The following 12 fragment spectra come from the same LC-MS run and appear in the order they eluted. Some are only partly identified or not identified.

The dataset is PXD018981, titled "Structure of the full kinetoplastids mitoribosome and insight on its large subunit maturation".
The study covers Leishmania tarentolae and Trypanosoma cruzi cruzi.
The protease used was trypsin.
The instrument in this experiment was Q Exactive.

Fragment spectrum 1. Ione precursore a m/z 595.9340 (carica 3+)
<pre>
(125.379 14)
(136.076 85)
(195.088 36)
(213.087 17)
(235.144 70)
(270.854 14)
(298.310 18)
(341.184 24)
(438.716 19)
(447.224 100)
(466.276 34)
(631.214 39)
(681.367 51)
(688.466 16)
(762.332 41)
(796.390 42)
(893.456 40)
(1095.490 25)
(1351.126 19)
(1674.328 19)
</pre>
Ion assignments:
- y3 +YRK, 466.276
- y5 +SQ, 681.367
- y5^2, 341.184
- y6 +D, 796.390
- y7 +P, 893.456
- y7^2, 447.224
- y9 +SD, 1095.490
- y13^2, 762.332
- y7-17^2, 438.716
- a2, 235.144
- int. GH, 195.088
- int. DP, 213.087
- imm(Y), 136.076
Potential peptides: {"YVGHSM(ox)SDPDSQYRK": "90%"}

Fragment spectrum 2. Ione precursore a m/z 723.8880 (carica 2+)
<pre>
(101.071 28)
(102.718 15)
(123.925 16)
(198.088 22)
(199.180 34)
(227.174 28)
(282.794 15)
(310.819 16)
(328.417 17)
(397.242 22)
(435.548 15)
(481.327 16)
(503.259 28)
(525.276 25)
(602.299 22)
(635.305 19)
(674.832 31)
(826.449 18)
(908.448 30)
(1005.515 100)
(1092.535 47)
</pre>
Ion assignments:
- y5, 525.276
- y9, 908.448
- y10 +P, 1005.515
- y10^2, 503.259
- y11 +S, 1092.535
- b2 +LL, 227.174
- y12-17^2, 602.299
- a2, 199.180
- imm(Q), 101.071
Potential peptides: {"LLQSPPSAQPHSGK": "90%"}

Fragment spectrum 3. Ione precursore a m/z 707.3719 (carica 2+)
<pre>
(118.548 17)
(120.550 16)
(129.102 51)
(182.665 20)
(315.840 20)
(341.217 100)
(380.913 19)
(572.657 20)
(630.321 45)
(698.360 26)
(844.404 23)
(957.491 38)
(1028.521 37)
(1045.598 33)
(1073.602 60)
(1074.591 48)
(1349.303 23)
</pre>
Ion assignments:
- y5, 630.321
- y7 +VD, 844.404
- y8 +L, 957.491
- y9 +A, 1028.521
- precursor-18^2, 698.360
Potential peptides: {"EQKALVDPTEQR": "90%"}

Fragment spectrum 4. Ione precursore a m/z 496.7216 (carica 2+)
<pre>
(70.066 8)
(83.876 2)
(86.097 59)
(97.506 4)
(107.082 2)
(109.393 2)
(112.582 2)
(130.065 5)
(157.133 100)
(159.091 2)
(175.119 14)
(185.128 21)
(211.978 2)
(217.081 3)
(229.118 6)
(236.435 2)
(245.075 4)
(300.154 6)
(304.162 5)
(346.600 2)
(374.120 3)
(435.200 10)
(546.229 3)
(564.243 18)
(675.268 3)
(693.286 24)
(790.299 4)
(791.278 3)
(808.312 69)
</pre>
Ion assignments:
- y1 +R, 175.119
- y2 +E, 304.162
- y3 +M, 435.200
- y4 +E, 564.243
- y5 +E, 693.286
- y6 +D, 808.312
- b2 +AL, 185.128
- b3 +D, 300.154
- y4-18, 546.229
- y6-18, 790.299
- y6-17, 791.278
- a2, 157.133
- int. DE-28, 217.081
- int. LD, 229.118
- int. DE, 245.075
- int. DEE, 374.120
- imm(L/I), 86.097
Potential peptides: {"ALDEEMER": "98%"}

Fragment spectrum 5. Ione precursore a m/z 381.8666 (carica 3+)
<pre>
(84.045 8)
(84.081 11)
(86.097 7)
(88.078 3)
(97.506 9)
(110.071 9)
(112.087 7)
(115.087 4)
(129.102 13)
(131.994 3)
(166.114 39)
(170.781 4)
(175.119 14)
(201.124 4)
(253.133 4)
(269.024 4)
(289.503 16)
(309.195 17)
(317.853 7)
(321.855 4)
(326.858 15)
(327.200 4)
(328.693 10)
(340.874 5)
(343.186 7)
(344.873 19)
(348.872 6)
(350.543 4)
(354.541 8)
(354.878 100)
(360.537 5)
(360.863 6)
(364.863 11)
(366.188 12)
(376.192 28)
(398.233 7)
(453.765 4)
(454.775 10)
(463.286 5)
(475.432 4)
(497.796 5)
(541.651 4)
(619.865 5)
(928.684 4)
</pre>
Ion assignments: no ion series assigned
Potential peptides: not identified

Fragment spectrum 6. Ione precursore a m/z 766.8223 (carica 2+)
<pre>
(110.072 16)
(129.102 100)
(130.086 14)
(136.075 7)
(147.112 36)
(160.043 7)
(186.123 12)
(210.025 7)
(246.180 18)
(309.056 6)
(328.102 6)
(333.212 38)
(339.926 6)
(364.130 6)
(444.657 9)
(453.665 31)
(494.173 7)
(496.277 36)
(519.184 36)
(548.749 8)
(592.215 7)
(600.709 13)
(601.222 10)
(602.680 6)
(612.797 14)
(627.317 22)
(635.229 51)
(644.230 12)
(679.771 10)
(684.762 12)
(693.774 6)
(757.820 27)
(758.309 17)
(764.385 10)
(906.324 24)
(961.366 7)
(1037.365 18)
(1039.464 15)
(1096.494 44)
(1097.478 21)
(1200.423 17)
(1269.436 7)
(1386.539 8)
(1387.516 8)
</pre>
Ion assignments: no ion series assigned
Potential peptides: unidentified

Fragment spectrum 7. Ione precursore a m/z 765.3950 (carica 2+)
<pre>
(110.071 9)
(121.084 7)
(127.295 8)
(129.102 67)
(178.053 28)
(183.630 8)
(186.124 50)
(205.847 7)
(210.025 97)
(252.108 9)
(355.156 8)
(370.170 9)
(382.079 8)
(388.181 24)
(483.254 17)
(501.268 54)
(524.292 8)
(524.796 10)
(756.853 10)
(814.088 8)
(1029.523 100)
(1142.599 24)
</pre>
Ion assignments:
- y9, 1029.523
- y10 +I, 1142.599
- b4, 388.181
- b5 +I, 501.268
- y1-18, 129.102
- b4-18, 370.170
- b5-18, 483.254
Potential peptides: {"DSGKIPEQLATNEK": "60%"}

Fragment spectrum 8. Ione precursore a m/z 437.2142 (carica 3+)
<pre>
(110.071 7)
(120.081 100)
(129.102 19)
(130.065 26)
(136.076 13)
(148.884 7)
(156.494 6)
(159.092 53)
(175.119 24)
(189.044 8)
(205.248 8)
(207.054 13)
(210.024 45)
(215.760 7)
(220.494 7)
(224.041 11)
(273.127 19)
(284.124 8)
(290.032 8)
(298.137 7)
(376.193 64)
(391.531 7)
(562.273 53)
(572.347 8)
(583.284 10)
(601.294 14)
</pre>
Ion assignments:
- y1 +R, 175.119
- y3 +SN, 376.193
- y4 +W, 562.273
- b5, 601.294
- y4-17^2, 273.127
- b2-18^2, 120.081
- b5-18, 583.284
- imm(W), 159.092
Potential peptides: {"KQQDTFWSNR": "90%"}

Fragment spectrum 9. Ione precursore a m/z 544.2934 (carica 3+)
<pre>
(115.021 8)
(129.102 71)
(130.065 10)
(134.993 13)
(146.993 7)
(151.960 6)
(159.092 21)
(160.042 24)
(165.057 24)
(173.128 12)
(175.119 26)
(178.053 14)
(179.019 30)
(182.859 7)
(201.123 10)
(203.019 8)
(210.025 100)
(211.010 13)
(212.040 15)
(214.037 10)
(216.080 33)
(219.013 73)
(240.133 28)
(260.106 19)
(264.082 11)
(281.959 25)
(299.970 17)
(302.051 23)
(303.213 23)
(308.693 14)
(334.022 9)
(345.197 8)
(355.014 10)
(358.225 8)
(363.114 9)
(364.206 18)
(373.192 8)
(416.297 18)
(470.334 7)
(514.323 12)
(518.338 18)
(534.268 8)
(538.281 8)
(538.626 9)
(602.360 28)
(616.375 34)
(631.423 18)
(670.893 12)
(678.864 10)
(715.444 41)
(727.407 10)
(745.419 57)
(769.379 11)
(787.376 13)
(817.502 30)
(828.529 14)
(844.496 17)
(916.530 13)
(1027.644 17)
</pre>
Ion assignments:
- y1 +R, 175.119
- y3 +KL, 416.297
- y5 +AE, 616.375
- y5^2, 308.693
- y6 +E, 745.419
- y7 +V, 844.496
- b7, 787.376
- y6-18, 727.407
- y6-18^2, 364.206
- b2-18, 240.133
- b7-18, 769.379
- precursor-18^3, 538.281
Potential peptides: {"EKESLEAVEAEKLR": "90%"}
Looks chimeric with: AGMIIAIDKR (2+, m/z 544.32): b3 260.106, y2 303.213, b4 373.192, y5 602.360, y6 715.444, y7 828.529

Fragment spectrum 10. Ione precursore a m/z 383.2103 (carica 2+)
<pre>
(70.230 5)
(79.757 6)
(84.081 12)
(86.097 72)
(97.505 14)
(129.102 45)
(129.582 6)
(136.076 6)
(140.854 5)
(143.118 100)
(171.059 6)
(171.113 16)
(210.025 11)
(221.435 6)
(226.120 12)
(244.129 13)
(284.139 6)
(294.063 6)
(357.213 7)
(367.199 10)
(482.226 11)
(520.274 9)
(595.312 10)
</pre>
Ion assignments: no ion series assigned
Potential peptides: no reliable match

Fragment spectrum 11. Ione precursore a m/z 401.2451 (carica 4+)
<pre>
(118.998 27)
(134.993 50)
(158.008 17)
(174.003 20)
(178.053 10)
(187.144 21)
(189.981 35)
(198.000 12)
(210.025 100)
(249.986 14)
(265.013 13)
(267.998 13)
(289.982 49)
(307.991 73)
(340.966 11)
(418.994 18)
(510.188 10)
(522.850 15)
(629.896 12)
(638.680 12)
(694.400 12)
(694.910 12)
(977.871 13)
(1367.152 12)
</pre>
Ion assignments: no ion series assigned
Potential peptides: no confident match

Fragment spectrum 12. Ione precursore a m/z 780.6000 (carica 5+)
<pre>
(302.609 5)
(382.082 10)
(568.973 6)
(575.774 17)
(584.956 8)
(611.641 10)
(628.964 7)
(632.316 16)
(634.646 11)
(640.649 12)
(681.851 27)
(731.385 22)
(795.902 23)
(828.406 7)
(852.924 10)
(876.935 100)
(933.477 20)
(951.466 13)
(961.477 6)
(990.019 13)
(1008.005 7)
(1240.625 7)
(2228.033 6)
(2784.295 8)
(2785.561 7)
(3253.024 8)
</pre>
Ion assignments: no ion series assigned
Potential peptides: no confident match